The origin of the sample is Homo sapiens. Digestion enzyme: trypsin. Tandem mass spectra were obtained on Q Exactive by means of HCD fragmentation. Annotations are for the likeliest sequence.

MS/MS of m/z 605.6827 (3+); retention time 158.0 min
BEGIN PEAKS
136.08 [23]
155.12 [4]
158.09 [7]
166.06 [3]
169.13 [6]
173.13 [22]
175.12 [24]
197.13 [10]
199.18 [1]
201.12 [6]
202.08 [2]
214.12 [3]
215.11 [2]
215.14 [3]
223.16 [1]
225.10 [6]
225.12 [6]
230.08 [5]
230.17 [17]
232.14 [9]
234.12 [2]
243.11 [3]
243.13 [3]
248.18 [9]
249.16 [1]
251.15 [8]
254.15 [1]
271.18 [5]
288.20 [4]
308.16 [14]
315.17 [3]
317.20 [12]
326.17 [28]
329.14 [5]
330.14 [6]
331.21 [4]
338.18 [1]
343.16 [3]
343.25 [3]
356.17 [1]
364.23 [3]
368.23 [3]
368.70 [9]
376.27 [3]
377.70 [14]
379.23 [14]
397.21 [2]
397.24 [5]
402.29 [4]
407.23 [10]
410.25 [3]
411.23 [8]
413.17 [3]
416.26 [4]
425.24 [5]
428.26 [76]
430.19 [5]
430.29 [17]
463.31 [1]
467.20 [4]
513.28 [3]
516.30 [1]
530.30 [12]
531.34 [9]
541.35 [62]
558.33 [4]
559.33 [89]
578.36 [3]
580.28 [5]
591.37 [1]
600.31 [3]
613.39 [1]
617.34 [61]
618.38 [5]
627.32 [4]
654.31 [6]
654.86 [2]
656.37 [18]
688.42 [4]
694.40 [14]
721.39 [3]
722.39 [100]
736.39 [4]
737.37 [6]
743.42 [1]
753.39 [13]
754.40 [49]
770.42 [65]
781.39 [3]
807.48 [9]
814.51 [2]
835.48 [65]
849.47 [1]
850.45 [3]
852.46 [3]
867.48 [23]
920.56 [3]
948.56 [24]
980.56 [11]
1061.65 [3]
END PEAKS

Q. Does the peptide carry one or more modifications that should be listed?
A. Yes, as follows: a TMT 6/10/11-plex tag on the N-terminus.

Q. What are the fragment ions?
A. 175.12 [y1], 288.20 [y2], 416.26 [y3], 530.30 [y4], 617.34 [y5], 754.40 [y6], 377.70 [y6(2+)], 867.48 [y7], 980.56 [y8], 317.20 [b1], 430.29 [b2], 559.33 [b3], 722.39 [b4], 835.48 [b5], 948.56 [b6], 1061.65 [b7], 158.09 [y1-NH3], 271.18 [y2-NH3], 513.28 [y4-NH3], 600.31 [y5-NH3], 736.39 [y6-H2O], 737.37 [y6-NH3], 368.70 [y6-H2O(2+)], 849.47 [y7-H2O], 850.45 [y7-NH3], 425.24 [y7-H2O(2+)], 402.29 [a2], 531.34 [a3], 694.40 [a4], 807.48 [a5], 920.56 [a6], 202.08 [SN internal], 215.11 [NQ-CO internal], 215.14 [LE-CO internal], 223.16 [LH-CO internal], 225.10 [HS internal], 225.12 [LE-H2O internal], 243.11 [NQ internal], 243.13 [LE internal], 251.15 [LH internal], 330.14 [SNQ internal], 338.18 [LHS internal], 364.23 [LLH internal], 467.20 [HSNQ internal], 136.08 [Y immonium], 230.17 [whole tag]

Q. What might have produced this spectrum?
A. (+229.16)-SLEYLLLHSNQLR [99%]

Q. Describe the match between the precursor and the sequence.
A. The calculated value is m/z 605.6824, and the resulting error is +0.5 ppm.

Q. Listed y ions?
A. y1, y2, y3, y4, y5, y6, y7 and y8.

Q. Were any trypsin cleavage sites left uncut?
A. Zero missed sites.

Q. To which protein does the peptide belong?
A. Podocan (PODN, Q7Z5L7), residues 334 to 346.